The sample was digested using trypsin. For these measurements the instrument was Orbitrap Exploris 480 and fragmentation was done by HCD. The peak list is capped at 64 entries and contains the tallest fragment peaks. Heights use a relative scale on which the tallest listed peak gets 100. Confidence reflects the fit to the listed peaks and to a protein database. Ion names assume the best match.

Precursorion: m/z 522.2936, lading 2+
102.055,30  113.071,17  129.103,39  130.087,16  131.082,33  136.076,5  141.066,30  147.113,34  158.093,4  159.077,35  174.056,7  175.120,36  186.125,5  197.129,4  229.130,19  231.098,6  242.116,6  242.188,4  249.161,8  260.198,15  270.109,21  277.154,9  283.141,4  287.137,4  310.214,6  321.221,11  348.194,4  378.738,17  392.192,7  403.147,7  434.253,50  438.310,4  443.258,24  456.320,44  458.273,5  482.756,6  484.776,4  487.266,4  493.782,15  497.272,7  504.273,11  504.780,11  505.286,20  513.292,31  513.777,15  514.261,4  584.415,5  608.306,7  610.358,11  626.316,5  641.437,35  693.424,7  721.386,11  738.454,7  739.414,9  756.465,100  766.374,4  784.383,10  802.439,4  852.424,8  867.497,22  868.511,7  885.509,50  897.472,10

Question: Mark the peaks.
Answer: imm. E (102.055); y1-18 (129.103); y1-17 (130.087); a2 (131.082); b2-18 (141.066); y1 (147.113); b2 (159.077); internal GK (186.125); internal PV (197.129); internal TE (231.098); y2-18 (242.188); y2 (260.198); b3-18 (270.109); internal PVL (310.214); y6(2+) (321.221); y7(2+) (378.738); b4 (403.147); y8-18(2+) (434.253); y4-18 (438.310); y8(2+) (443.258); y4 (456.320); y9-18(2+) (484.776); y9(2+) (493.782); precursor-18(2+) (513.292); precursor-17(2+) (513.777); y5 (584.415); y6 (641.437); y7 (756.465); b8-18 (766.374); b8 (784.383); y8-18 (867.497); y8 (885.509); b9 (897.472)

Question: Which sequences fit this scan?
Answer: GTEN[Deamidated]GKPVLK, near certain, 99%

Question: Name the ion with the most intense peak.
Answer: The peak at m/z 756.465 comes from y7, that is, the last 7 residues (NGKPVLK), charge 1+.

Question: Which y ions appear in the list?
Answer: y1, y2, y4, y5, y6, y7, y8 and y9.